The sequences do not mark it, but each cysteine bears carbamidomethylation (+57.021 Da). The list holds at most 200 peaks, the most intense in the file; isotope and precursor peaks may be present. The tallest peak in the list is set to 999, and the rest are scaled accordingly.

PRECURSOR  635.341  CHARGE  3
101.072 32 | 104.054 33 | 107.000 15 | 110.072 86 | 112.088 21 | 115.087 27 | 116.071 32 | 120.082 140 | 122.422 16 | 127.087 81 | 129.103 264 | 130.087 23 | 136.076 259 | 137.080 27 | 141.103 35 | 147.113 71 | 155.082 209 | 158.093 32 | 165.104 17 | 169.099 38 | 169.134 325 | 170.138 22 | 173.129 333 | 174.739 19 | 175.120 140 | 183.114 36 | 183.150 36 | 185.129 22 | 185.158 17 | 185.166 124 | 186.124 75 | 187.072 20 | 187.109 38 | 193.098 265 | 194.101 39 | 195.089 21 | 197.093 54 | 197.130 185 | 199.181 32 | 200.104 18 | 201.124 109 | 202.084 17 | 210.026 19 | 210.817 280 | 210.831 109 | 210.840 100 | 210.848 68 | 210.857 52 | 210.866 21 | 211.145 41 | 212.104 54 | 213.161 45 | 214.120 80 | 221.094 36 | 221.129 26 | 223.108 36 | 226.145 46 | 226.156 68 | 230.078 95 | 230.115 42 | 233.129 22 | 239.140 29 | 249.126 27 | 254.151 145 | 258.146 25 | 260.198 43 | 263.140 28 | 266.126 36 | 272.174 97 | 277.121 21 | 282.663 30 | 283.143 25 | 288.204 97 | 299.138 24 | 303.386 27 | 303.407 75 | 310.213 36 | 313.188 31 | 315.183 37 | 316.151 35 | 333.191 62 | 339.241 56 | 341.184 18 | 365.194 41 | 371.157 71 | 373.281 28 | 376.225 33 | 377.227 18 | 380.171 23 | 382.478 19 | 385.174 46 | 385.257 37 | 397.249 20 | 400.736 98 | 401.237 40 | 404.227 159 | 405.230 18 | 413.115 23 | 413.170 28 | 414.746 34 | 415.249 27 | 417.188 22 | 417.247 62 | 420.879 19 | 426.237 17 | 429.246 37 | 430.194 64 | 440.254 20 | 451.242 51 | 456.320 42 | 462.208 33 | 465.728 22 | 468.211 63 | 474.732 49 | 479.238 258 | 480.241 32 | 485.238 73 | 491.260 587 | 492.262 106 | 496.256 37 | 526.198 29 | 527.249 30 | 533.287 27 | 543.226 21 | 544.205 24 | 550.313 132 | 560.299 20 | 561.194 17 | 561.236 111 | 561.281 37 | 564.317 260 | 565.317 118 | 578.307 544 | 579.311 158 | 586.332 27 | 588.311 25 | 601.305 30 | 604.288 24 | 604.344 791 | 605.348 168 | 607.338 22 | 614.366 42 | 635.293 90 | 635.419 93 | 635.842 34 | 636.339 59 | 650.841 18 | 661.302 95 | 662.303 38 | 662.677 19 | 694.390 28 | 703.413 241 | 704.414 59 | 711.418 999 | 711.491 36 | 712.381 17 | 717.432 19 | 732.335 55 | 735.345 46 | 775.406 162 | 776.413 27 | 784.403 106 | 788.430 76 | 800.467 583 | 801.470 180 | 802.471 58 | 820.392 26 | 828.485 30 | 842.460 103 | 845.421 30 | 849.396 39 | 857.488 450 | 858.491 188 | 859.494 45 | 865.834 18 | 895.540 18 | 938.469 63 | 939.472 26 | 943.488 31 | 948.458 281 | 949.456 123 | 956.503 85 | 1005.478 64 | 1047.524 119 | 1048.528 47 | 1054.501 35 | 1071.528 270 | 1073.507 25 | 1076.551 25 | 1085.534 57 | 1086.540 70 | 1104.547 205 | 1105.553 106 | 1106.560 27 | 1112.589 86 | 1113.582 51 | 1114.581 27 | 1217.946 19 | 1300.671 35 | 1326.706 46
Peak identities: 175.120 y1, 333.191 y3, 404.227 y4, 491.260 y5, 604.344 y6, 703.413 y7, 800.467 y8, 400.736 y8++, 857.488 y9, 429.246 y9++, 1326.706 y14, 214.120 b2, 479.238 b5, 578.307 b6, 948.458 b10, 474.732 b10++, 1047.524 b11, 1104.547 b12, 601.305 b13++, 1300.671 b14, 650.841 b14++, 158.093 y1-NH3, 586.332 y6-H2O, 197.093 b2-NH3, 462.208 b5-NH3, 560.299 b6-H2O, 561.281 b6-NH3, 465.728 b10-H2O++, 1086.540 b12-H2O, 186.124 a2, 451.242 a5, 550.313 a6, 1076.551 a12, 212.104 internal-SAA-H2O, 230.115 internal-SAA, 254.151 internal-VPG, 266.126 internal-AGH, 310.213 internal-PVI, 316.151 internal-TDV, 365.194 internal-AGHV, 371.157 internal-PGTD, 380.171 internal-NAGH, 397.249 internal-PVIS, 527.249 internal-PGTDVG, 110.072 imm. H, 112.088 imm. R-NH3, 401.237 y8++ isotope, 405.230 y4 isotope, 480.241 b5 isotope, 492.262 y5 isotope, 579.311 b6 isotope, 605.348 y6 isotope, 704.414 y7 isotope, 801.470 y8 isotope, 802.471 y8 2nd isotope, 858.491 y9 isotope, 859.494 y9 2nd isotope, 949.456 b10 isotope, 1048.528 b11 isotope, 1105.553 b12 isotope, 1106.560 b12 2nd isotope
Matches:
  VNAGHVPGTDVGPVISAASR 0.99
Elemental formula: C81H134N26O27
Calculated monoisotopic mass: 1902.9912 Da
Backbone bonds with an ion: 12 of 19
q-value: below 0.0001
Measured neutral mass: 1903.001 Da
Order not fixed by the main ion series: V1-N2, A3-H5, P7-D10, A18-S19

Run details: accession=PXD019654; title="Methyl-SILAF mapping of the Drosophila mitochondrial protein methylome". The analysed material came from Drosophila melanogaster. Digested with trypsin. Dissociation method: HCD.